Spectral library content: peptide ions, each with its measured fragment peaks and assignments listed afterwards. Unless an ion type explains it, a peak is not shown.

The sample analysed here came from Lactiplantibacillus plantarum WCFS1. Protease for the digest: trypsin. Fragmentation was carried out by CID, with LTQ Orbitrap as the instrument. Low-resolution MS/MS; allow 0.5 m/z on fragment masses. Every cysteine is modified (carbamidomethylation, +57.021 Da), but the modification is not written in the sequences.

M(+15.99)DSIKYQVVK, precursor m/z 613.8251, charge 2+
246.13(185) y2
345.20(118) y3
350.18(129) b3
473.19(155) y4
482.77(999) y8^2+
604.78(640) prec-H2O^2+
636.20(850) y5
764.29(924) y6
877.42(319) y7
882.41(159) b7
964.41(470) y8
981.36(582) b8
982.36(90) b8 13C
1080.42(521) b9
Probability: 99%

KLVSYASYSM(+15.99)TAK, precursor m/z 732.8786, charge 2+
573.19(296) b5-H2O
716.10(119) y6
723.84(301) prec-H2O^2+
803.15(395) y7
874.30(924) y8
912.26(175) b8
1037.26(295) y9
1038.37(163) y9 13C
1124.17(999) y10
1223.36(605) y11
1229.37(115) b11-H2O
1300.38(103) b12-H2O
1319.43(171) y12-NH3
1336.40(291) y12
Probability: 99%

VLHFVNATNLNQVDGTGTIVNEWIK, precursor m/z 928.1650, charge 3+
446.37(159) y3
676.58(242) b12^2+
689.35(600) y5
690.54(166) y5 13C
725.86(418) b13^2+
781.18(161) b7
783.33(709) b14^2+
788.35(999) y6
789.43(343) y6 13C
811.77(222) b15^2+
862.51(426) b16^2+
901.51(369) y7
997.94(482) b19^2+
1002.42(298) y8
1003.49(136) y8 13C
1038.62(229) b20-H2O^2+
1047.83(542) b20^2+
1059.39(686) y9
1060.55(339) y9 13C
1109.51(239) b10
1160.07(233) b22-H2O^2+
1169.14(412) b22^2+
1217.56(303) y11
1218.56(175) y11 13C
1253.18(159) b23-H2O^2+
1262.55(207) b23^2+
1309.69(322) b24-H2O^2+
1318.85(995) b24^2+
1332.56(580) y12
1333.55(171) y12 13C
1431.73(167) y13
Probability: 99%

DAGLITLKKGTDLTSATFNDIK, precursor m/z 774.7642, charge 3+
244.15(62) b3
260.22(131) y2
357.13(93) b4
607.40(218) b12^2+
636.23(79) y5
654.42(60) y12-H2O^2+
666.34(70) b7-H2O
712.91(107) y20^3+
737.38(292) y6
756.24(254) y14^2+
808.47(153) y7
820.14(171) y15^2+
895.44(377) y8
896.30(58) y8 13C
917.97(83) b18^2+ or y17-H2O^2+
927.09(572) y17^2+
974.63(117) b19^2+ or y18-H2O^2+
983.52(321) y18^2+
996.18(325) y9
997.20(118) y9 13C
1022.99(248) b20-H2O^2+
1031.89(999) b20^2+
1068.78(86) y20^2+
1079.71(113) b21-H2O^2+
1109.34(213) y10
Probability: 99%

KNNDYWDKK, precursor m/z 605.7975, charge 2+
275.07(281) y2
472.20(144) b4
473.15(40) b4 13C
541.81(357) y8^2+
596.78(999) prec-H2O^2+
739.21(237) y5
740.24(68) y5 13C
804.27(53) b6-NH3
821.41(48) b6
918.40(59) b7-H2O
919.35(96) b7-NH3
936.34(952) b7
937.43(147) b7 13C
1064.34(300) b8
1065.42(133) b8 13C
1082.43(226) y8
1083.32(116) y8 13C
Probability: 99%